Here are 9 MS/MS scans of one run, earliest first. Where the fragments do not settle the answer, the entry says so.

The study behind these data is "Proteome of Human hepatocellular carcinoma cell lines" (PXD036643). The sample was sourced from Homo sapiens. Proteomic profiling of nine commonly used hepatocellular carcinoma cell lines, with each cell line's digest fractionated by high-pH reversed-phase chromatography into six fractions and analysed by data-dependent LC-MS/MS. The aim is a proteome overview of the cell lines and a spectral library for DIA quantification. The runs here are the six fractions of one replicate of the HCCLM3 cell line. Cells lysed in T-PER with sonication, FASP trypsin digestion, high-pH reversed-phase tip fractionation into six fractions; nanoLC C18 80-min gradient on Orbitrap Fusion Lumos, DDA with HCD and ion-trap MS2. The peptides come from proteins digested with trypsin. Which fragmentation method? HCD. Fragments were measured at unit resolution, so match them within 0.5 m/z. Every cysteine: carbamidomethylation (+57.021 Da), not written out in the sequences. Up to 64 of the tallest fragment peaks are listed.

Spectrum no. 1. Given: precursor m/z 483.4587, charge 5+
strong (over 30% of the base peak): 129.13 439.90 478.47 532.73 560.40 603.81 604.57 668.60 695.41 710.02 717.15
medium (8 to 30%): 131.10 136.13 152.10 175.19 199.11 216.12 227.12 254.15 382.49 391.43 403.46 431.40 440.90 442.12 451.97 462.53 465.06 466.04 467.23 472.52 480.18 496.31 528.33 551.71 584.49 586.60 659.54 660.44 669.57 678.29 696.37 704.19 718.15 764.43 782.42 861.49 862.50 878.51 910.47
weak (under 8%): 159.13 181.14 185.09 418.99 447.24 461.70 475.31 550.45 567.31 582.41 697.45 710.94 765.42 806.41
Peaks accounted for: y1+ at 175.19 | y7+ at 878.51 | y7++ at 439.90 | b12++ at 603.81 | y7-NH3+ at 861.49 | b14-H2O++ at 695.41 | p-H2O^5 at 480.18 | imm(Y) at 136.13 | y7-NH3+ iso1 at 862.50
Top hit: FYGLSIPAGGLEMAQLRFLSSR (good)
Modifications: none | Molecular formula: C110H173N29O30S | Intensity explained: 22% | Source protein: Thymus-specific serine protease (PRSS16, Q9NQE7) | Neutral mass: 2412.257 Da | Order not fixed by the main ion series: F1-E12, M13-Q15, L16-S21

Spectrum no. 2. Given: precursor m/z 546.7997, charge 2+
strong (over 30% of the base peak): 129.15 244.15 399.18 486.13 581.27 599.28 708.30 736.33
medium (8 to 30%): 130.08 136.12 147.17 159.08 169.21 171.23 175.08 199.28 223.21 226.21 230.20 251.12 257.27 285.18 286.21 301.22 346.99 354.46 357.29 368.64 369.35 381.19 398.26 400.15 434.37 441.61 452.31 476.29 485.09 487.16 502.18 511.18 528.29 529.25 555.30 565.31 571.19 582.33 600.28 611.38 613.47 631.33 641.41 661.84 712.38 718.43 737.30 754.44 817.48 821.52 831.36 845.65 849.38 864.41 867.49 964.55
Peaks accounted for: y1+ at 147.17 | y2+ at 244.15 | y3+ at 357.29 | b2+ at 285.18 | b3+ at 399.18 | b4+ at 486.13 | b5+ at 599.28 | b6+ at 736.33 | b7+ at 849.38 | y1-H2O+ at 129.15 | b3-H2O+ at 381.19 | b5-H2O+ at 581.27 | b6-H2O+ at 718.43 | b7-H2O+ at 831.36 | b3+ iso1 at 400.15 | b4+ iso1 at 487.16 | b5-H2O+ iso1 at 582.33 | b5+ iso1 at 600.28 | b6+ iso1 at 737.30
Top hit: HFNSLHIPK (firm)
Modifications: none | Molecular formula: C51H77N15O12 | Intensity explained: 46% | Source protein: Ribosome biogenesis protein BMS1 homolog (BMS1, Q14692) | Neutral mass: 1091.585 Da | Order not fixed by the main ion series: H1-F2

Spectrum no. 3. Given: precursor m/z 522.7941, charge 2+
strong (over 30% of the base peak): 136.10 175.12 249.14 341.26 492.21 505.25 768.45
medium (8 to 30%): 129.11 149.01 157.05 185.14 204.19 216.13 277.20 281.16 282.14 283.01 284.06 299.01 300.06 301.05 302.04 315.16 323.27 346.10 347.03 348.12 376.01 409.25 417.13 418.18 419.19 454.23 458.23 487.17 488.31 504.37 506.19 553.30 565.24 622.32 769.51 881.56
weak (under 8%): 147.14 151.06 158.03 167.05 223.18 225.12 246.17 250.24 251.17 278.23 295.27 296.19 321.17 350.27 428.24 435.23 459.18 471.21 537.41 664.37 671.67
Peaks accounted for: y1+ at 147.14 | y2+ at 204.19 | y3+ at 341.26 | y4+ at 454.23 | y5+ at 553.30 | y7+ at 768.45 | y8+ at 881.56 | b4+ at 492.21 | y1-H2O+ at 129.11 | y3-H2O+ at 323.27 | y6-NH3+ at 664.37 | b3-H2O+ at 346.10 | a2+ at 249.14 | b2+ or y5++ at 277.20 | y7+ iso1 at 769.51
Top hit: YLSQVLHGK (firm)
Modifications: none | Molecular formula: C48H77N13O13 | Intensity explained: 35% | Source protein: HSPB1-associated protein 1 (HSPBAP1, Q96EW2) | Neutral mass: 1043.574 Da | Order not fixed by the main ion series: S3-Q4

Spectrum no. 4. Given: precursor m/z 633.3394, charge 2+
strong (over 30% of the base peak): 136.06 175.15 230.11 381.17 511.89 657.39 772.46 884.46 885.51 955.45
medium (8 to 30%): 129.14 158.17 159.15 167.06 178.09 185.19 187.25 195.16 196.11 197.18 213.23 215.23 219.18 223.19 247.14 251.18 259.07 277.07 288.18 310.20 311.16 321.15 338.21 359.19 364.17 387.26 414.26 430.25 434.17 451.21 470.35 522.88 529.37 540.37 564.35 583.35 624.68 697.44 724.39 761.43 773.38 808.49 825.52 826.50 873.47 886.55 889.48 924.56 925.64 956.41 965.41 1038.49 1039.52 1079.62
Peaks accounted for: y3+ at 381.17 | y7+ at 808.49 | b2+ at 230.11 | b5+ at 529.37 | b7+ at 772.46 | b8+ at 885.51 | y1-H2O+ at 129.14 | y3-NH3+ at 364.17 | b2-NH3+ at 213.23 | b3-H2O+ at 311.16 | a4+ at 430.25 | b7+ iso1 at 773.38 | b8+ iso1 at 886.55
Top hit: KTVEAENIFSK (good)
Modifications: none | Molecular formula: C56H92N14O19 | Intensity explained: 29% | Source protein: RAD51-associated protein 2 (RAD51AP2, Q09MP3) | Neutral mass: 1264.664 Da | Order not fixed by the main ion series: K1-T2, V3-E4, E6-N7, F9-K11

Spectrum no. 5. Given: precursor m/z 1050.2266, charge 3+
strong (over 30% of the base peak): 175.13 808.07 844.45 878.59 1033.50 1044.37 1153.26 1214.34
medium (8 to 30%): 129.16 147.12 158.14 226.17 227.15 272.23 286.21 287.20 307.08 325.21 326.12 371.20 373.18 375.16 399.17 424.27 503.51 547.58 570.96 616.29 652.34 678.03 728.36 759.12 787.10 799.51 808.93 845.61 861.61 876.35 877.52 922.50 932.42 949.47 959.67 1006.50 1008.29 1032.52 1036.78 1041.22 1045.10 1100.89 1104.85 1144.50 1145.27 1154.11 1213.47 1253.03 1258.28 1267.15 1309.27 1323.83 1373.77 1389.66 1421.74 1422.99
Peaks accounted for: y1+ at 175.13 | y3+ at 375.16 | y7++ at 373.18 | y8+ at 844.45 | y9+ at 959.67 | y15+ at 1421.74 | y22++ at 1100.89 | y24++ at 1213.47 | y25+++ at 861.61 | b2+ at 226.17 | b8+ at 949.47 | b11++ at 652.34 | b14++ at 808.07 | b22++ at 1153.26 | b25++ at 1267.15 | y1-NH3+ at 158.14 | y21-H2O++ at 1041.22 | b9-H2O+ at 1032.52 | b9-NH3+ at 1033.50 | y7-NH3+ or y22-H2O+++ at 728.36 | y27+++ or b8-NH3+ at 932.42 | p-H2O+++ at 1044.37 | y8+ iso1 at 845.61
Top hit: KPEVLRPETPRPVDIGSGGFGDVGALESLR (good)
Modifications: none | Molecular formula: C138H226N40O44 | Intensity explained: 44% | Source protein: Caspase-9 (CASP9, P55211) | Neutral mass: 3147.658 Da | Order not fixed by the main ion series: K1-P2, E3-L5, P7-E8, T9-R11, P12-D14, G16-G21, G24-A25, L26-E27, S28-L29

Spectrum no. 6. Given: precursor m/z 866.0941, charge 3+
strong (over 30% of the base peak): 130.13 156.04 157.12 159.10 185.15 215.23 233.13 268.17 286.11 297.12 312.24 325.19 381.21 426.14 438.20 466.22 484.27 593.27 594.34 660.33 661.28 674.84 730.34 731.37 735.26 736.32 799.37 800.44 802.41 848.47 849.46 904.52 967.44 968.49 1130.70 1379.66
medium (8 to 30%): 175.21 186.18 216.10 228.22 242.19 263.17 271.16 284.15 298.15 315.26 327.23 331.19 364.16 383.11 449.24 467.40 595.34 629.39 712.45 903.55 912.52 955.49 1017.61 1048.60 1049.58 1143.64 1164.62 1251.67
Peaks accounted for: y1+ at 175.21 | y4++ at 268.17 | y12+ at 1251.67 | y13++ at 674.84 | y20++ at 1048.60 | b2+ at 271.16 | b6+ at 730.34 | b6-H2O+ at 712.45 | a1+ at 130.13
Top hit: [Acetyl]-DIVMTQAVFSNPVTLGTSASISCR (fair)
Neutral mass: 2595.260 Da

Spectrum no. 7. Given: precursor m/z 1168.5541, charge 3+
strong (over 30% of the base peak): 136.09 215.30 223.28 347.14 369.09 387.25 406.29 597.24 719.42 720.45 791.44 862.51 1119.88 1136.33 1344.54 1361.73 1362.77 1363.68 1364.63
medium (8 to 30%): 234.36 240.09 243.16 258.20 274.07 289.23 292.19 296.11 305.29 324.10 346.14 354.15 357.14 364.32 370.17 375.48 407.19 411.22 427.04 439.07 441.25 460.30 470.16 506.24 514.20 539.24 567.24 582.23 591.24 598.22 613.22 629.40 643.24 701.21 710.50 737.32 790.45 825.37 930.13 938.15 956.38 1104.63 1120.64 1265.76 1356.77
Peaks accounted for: y3+ at 347.14 | y4+ at 460.30 | y5+ at 597.24 | y6+ at 710.50 | y23+++ at 862.51 | b2+ at 243.16 | b5+ at 629.40 | b29+++ at 1119.88 | b3-NH3+ at 354.15 | y12+ or y24++ at 1356.77 | imm(Y) at 136.09
Top hit: LEQEEYQGEGITWHNIGYTDNVGCIHLISK (good)
Modifications: only the fixed ones | Molecular formula: C154H231N41O51S | Intensity explained: 18% | Source protein: Unconventional myosin-IXb (MYO9B, Q13459) | Neutral mass: 3502.640 Da | Order not fixed by the main ion series: L1-E2, Q3-E5, Y6-Q7, G8-C24, I28-S29

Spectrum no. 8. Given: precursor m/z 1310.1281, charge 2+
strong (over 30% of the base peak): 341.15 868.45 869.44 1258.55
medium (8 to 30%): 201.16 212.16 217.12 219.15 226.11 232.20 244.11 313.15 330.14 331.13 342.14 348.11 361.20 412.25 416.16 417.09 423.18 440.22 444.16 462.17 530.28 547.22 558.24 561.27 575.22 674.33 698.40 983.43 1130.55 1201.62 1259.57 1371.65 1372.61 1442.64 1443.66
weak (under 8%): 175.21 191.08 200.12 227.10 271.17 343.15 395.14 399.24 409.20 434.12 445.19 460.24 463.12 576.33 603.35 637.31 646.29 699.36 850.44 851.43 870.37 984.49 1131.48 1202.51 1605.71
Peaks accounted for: y1+ at 175.21 | y2+ at 232.20 | y3+ at 361.20 | y4+ at 460.24 | y5+ at 561.27 | y6+ at 698.40 | y8+ at 868.45 | y9+ at 983.43 | y10+ at 1130.55 | y11+ at 1201.62 | y12+ at 1258.55 | y13+ at 1371.65 | y14+ at 1442.64 | y15+ at 1605.71 | b2+ at 219.15 | b3+ at 348.11 | b4+ at 462.17 | b5+ at 575.22 | y8-H2O+ at 850.44 | y8-NH3+ at 851.43 | b2-H2O+ at 201.16 | b3-H2O+ at 330.14 | b3-NH3+ at 331.13 | b4-H2O+ at 444.16 | b5-NH3+ at 558.24 | a2+ at 191.08 | a4+ at 434.12 | a5+ at 547.22 | b4+ iso1 at 463.12 | b5+ iso1 at 576.33 | y6+ iso1 at 699.36 | y8+ iso1 at 869.44 | y9+ iso1 at 984.49 | y10+ iso1 at 1131.48 | y11+ iso1 at 1202.51 | y12+ iso1 at 1259.57 | y13+ iso1 at 1372.61 | y14+ iso1 at 1443.66
Top hit: MSENIPNEVYALGAFDGLHTVEGR (firm)
Modifications: none | Molecular formula: C114H175N31O38S | Intensity explained: 68% | Source protein: Pantetheinase (VNN1, O95497) | Neutral mass: 2618.242 Da | Order not fixed by the main ion series: M1-S2, P6-V9, G17-L18

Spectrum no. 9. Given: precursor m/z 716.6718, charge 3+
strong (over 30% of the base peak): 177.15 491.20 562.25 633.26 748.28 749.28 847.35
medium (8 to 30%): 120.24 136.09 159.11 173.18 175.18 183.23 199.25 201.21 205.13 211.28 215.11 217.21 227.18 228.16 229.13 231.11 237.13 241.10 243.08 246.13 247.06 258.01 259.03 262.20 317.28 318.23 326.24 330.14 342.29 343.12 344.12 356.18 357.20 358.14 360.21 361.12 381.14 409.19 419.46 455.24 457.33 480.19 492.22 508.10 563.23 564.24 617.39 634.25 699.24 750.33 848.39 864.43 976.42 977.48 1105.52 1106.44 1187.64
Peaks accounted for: y1+ at 175.18 | y2+ at 246.13 | y3+ at 360.21 | y4+ at 491.20 | y5+ at 562.25 | y6+ at 633.26 | y6++ at 317.28 | y7+ at 748.28 | y8+ at 847.35 | y9+ at 976.42 | y10+ at 1105.52 | b2+ at 205.13 | b3+ at 262.20 | b4+ at 409.19 | y2-NH3+ at 229.13 | y3-NH3+ at 343.12 | a2+ at 177.15 | a4+ at 381.14 | a5+ at 480.19 | imm(Y) at 136.09 | y4+ iso1 at 492.22 | y5+ iso1 at 563.23 | y6+ iso1 at 634.25 | y7+ iso1 at 749.28 | y8+ iso1 at 848.39 | y10+ iso1 at 1106.44
Top hit: GFGFVTYATVEEVDAAMNAR (good)
Modifications: none | Molecular formula: C95H142N24O31S | Intensity explained: 59% | Neutral mass: 2146.994 Da | Order not fixed by the main ion series: G1-F2, V5-V10